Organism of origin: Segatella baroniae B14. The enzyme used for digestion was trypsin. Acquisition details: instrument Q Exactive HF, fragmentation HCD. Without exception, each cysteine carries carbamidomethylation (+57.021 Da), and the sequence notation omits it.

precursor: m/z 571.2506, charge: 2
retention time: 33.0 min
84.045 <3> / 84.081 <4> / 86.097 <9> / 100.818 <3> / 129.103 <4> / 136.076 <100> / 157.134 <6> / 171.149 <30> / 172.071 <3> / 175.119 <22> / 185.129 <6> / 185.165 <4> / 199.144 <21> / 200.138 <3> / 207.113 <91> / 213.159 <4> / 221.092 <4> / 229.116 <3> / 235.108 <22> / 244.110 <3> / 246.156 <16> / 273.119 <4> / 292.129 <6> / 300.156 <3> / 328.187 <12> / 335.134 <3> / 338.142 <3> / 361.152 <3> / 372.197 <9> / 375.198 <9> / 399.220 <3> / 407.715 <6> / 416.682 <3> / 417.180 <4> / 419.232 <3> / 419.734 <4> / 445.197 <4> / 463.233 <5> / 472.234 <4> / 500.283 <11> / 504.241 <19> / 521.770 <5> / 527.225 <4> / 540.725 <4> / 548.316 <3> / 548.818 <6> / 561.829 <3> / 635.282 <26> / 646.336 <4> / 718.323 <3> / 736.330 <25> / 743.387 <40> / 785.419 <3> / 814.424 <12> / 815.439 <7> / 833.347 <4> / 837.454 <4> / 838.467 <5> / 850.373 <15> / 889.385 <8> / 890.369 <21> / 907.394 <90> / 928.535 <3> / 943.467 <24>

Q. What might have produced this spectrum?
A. AYGNTMEEAR 0.99

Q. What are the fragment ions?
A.
- immonium Y, 136.076
- a(2), 207.113
- y(8), 907.394
- y(5), 635.282
- y(6), 736.330
- y(1), 175.119
- b(2), 235.108
- y(8)-NH3, 890.369
- y(4), 504.241
- y(2), 246.156
- y(7), 850.373
- y(3), 375.198
- y(8)-H2O, 889.385
- b(3), 292.129
- y(7)-NH3, 833.347
- internal-YG, 221.092
- y(7)-NH3^2, 417.180
- y(9)-NH3^2, 527.225
- internal-GNT, 273.119
- y(8)-H2O^2, 445.197
- y(7)-H2O^2, 416.682
- internal-YGN, 335.134
- immonium E-H2O, 84.045
- y(6)-H2O, 718.323
- internal-GN, 172.071

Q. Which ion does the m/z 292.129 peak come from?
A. m/z 292.129 is due to b(3), that is, the first 3 residues (AYG), charge 1+.

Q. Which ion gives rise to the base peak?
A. That peak, m/z 136.076, is immonium Y: the immonium ion of tyrosine.

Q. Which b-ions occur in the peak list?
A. b2 and b3.